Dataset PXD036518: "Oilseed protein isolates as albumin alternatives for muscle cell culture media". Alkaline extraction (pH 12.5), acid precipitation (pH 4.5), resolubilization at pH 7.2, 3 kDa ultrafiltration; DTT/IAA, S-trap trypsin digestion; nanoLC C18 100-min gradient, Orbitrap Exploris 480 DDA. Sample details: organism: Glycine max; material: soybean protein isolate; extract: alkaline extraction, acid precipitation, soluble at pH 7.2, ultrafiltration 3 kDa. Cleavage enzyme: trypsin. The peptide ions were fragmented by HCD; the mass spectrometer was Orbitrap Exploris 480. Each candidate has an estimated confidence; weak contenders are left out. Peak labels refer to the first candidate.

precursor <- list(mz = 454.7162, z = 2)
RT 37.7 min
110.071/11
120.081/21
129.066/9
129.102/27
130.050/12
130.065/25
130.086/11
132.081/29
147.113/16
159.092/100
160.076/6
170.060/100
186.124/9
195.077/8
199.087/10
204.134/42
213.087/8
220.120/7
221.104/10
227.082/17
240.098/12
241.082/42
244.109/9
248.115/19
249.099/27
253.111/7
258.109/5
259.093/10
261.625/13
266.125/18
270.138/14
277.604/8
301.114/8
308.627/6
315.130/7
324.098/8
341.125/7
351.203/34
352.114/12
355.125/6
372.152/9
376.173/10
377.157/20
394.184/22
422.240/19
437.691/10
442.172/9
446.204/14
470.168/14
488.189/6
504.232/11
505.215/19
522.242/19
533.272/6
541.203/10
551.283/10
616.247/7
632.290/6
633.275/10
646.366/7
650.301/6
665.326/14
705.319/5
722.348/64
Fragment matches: 159.092 immonium W | 722.348 y(7) | 204.134 y(2) | 351.203 y(3) | 129.102 y(1)-H2O | 120.081 immonium F | 422.240 y(4) | 147.113 y(1) | 470.168 b(4)-NH3 | 446.204 parent-NH3^2 | 665.326 y(6) | 130.086 y(1)-NH3 | 551.283 y(5) | 541.203 b(5)-NH3 | 186.124 y(2)-H2O | 372.152 internal GNEA | 244.109 b(2) | 301.114 internal GNE | 341.125 b(3)-NH3 | 315.130 internal NEA | 533.272 y(5)-H2O | 705.319 y(7)-NH3
Leading candidate: WGNEAFGK - 99%
Modified residues: none
Elemental formula: C42H57N11O12
Calculated mass: 907.4188 Da
Mass error: -1.1 ppm
Intensity explained: 42%
Bond coverage: 7 of 7
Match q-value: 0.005
Precursor neutral mass: 907.418 Da